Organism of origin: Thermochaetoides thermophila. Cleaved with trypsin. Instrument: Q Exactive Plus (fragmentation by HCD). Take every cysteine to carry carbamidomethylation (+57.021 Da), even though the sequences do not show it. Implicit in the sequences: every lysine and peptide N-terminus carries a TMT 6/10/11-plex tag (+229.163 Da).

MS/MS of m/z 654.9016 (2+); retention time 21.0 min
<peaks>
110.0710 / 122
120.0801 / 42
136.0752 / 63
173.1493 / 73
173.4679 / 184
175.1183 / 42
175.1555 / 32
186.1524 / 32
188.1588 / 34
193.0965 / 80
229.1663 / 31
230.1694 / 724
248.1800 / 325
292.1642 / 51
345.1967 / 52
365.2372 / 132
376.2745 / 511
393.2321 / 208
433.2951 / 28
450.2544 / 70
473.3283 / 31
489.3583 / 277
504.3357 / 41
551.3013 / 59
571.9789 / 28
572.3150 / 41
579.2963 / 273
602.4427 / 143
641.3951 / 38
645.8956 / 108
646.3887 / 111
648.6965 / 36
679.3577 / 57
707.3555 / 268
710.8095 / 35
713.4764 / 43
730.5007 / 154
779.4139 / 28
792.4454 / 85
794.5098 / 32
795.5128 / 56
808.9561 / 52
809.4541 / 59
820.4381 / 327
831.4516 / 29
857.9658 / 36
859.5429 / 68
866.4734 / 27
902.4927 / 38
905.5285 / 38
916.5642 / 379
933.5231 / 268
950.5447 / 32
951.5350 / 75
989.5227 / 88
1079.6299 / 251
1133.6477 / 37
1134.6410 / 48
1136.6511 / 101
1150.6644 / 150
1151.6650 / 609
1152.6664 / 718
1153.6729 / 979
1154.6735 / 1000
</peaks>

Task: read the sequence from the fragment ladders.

The precursor is at m/z 654.9016, its charge is 2+, and its neutral mass is 1307.789 Da.

Series: y; read from: C-terminus; start: water plus a proton (19.018):
y1 376.2745: +357.2567 = K(+229.16)
y2 489.3583: +113.0838 = L/I
y3 602.4427: +113.0844 = L/I
y4 730.5007: +128.0580 = Q
y5 859.5429: +129.0422 = E
y6 916.5642: +57.0213 = G
End of the y ladder to MH+: 392.23 = Y with the terminal +229.16

The b-ion series, read from the N-terminus, with a start of 1.007 (one proton):
b1 393.2321: +392.2248 = Y with the terminal +229.16
b2 450.2544: +57.0223 = G
b3 579.2963: +129.0419 = E
b4 707.3555: +128.0592 = Q
b5 820.4381: +113.0826 = L/I
b6 933.5231: +113.0850 = L/I
From: last b ion; to: whole peptide (MH+ - H2O); difference: 357.26 = K(+229.16)

The peptide assignment is YGEQLLK, for which the calculated mass is 1307.785 Da. Telling L from I takes more than these masses.

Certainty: 99%
Assigned peaks: Y immonium 136.0752, tag ion 230.1694, a1 365.2372, y1 376.2745, b1 393.2321, b2 450.2544, y2 489.3583, a3 551.3013, b3 579.2963, y3 602.4427, precursor-H2O²⁺ 645.8956, precursor-NH3²⁺ 646.3887, a4 679.3577, b4 707.3555, y4-NH3 713.4764, y4 730.5007, a5 792.4454, b5 820.4381, y5 859.5429, a6 905.5285, y6 916.5642, b6 933.5231